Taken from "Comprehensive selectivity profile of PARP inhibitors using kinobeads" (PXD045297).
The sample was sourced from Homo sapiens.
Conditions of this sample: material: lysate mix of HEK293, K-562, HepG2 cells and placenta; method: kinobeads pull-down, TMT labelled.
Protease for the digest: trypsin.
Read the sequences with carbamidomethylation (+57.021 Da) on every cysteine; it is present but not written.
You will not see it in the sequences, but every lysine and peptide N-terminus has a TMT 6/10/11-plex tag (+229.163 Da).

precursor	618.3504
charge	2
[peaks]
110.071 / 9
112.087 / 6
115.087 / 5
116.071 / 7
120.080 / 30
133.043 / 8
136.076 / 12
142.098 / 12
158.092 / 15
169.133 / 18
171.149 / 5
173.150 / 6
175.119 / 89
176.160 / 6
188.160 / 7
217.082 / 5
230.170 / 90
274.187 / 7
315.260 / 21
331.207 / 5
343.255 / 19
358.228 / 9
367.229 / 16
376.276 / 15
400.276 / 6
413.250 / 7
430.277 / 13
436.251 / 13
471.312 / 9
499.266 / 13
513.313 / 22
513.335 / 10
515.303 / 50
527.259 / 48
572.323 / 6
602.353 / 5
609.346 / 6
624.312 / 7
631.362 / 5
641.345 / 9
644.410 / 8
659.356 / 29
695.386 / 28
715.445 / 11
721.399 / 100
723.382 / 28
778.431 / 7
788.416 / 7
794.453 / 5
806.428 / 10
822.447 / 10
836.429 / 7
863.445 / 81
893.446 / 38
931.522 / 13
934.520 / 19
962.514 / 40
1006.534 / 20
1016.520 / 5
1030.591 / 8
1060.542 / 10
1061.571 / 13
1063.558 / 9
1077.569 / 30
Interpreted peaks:
175.12,y1
274.19,y2
430.28,y4
721.40,y7
836.43,y8
893.45,y9
343.26,b1
400.28,b2
515.30,b3
572.32,b4
659.36,b5
806.43,b6
863.45,b7
962.51,b8
158.09,y1-NH3
413.25,y4-NH3
641.35,b5-H2O
788.42,b6-H2O
315.26,a1
631.36,a5
778.43,a6
934.52,a8
609.35,prec-H2O 2+
112.09,Imm-R-NH3
120.08,Imm-F
230.17,intact tag
Sequences that fit:
1. LGDGSFGVVR (0.99)
PTMs: only the fixed ones | Explained intensity: 60% | Bond coverage: 9 of 9 | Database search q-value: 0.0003 | Protein match: Activated CDC42 kinase 1 (TNK2, Q07912) | Protein's organism: Homo sapiens | Residues whose order the peaks leave open: none